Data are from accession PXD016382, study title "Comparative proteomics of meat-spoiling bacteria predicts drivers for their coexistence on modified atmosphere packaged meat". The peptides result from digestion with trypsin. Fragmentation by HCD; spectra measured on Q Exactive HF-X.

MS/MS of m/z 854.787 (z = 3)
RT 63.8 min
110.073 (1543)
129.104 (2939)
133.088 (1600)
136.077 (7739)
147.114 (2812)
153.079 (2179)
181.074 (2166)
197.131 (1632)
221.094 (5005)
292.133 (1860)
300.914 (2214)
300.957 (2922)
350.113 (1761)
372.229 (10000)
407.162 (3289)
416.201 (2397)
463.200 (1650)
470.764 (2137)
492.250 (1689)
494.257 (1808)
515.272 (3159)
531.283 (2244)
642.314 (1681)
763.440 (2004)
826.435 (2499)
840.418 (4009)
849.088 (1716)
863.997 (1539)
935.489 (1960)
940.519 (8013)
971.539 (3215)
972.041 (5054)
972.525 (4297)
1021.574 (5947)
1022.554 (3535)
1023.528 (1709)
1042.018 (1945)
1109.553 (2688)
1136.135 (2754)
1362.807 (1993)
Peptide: MAAAAVPASDTAVIAISSGDGVAELFK (confidence 60%)
Precursor neutral mass: 2561.339 Da
Assigned peaks: 129.104 [y1-H2O], 147.114 [y1], 416.201 [b5], 515.272 [b6], 763.440 [y7], 935.489 [y9], 1109.553 [y11]